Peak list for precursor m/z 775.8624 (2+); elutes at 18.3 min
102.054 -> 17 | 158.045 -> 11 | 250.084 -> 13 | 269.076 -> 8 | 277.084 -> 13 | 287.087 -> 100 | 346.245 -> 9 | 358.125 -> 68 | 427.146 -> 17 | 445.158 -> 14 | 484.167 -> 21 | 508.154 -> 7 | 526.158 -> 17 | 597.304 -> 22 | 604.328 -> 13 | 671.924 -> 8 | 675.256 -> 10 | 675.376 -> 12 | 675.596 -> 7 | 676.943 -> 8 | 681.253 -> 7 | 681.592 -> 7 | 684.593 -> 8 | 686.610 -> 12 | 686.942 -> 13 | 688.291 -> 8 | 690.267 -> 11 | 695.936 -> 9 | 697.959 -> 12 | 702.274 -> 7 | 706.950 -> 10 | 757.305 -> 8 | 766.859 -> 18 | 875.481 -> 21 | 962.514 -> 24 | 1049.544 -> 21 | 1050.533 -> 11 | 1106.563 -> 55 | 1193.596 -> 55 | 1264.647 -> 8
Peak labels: y(3) +AKK (346.245); y(5) +EE (604.328); y(6) +A (675.376); y(8) +VT (875.481); y(9) +S (962.514); y(10) +S (1049.544); y(11) +G (1106.563); y(12) +S (1193.596); y(12)^2+ (597.304); y(13) +A (1264.647); b(1) +(+27.99)-E (158.045); b(2) +E (287.087); b(3) +A (358.125); b(4) +S (445.158); b(2)-H2O (269.076); b(4)-H2O (427.146); b(5)-H2O (484.167); b(8)-H2O (757.305); precursor-H2O^2+ (766.859); immonium E (102.054)
Candidate: (+27.99)-EEASGSSVTAEEAKK
ID confidence: fairly high
Other possibilities: nothing close
Elemental formula: C62H103N17O29
Theoretical neutral mass: 1549.7108 Da
Observed mass: 1549.710 Da

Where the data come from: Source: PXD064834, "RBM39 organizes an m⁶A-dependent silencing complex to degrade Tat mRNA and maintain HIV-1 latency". Organism of origin: Homo sapiens. Proteins were proteolysed with trypsin. Fragmentation: HCD; instrument: Orbitrap Fusion Lumos.